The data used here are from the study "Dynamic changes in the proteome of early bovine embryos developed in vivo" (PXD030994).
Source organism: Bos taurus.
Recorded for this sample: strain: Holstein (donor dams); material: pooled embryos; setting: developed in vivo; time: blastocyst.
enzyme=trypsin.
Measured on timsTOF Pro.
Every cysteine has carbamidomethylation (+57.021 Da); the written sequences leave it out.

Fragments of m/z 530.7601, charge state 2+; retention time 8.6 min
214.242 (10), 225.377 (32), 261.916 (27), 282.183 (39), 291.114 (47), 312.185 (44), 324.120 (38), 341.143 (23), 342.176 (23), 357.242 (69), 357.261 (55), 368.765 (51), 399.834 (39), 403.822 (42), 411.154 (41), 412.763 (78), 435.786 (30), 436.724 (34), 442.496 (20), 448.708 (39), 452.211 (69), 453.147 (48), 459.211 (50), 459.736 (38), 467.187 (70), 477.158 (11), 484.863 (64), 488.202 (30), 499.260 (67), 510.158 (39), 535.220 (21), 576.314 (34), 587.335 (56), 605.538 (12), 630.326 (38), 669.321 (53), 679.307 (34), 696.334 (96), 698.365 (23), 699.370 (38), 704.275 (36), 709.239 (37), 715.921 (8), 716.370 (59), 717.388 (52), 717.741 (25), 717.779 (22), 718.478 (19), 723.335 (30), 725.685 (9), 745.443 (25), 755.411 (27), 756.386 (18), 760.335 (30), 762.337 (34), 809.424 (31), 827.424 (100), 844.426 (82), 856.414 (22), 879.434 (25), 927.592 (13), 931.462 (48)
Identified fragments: 357.242 is y3, 587.335 is y5, 698.365 is y6-18, 699.370 is y6-17, 704.275 is b6, 716.370 is y6, 827.424 is y7-17, 844.426 is y7, 931.462 is y8
Top candidate: ESQETEPLK
Estimated confidence: 99%
Modifications: none
Monoisotopic mass: 1059.5084 Da
From protein: Monocarboxylate transporter 2 (SLC16A7, Q2EF45)
Location: 443-451
Measured neutral mass: 1059.506 Da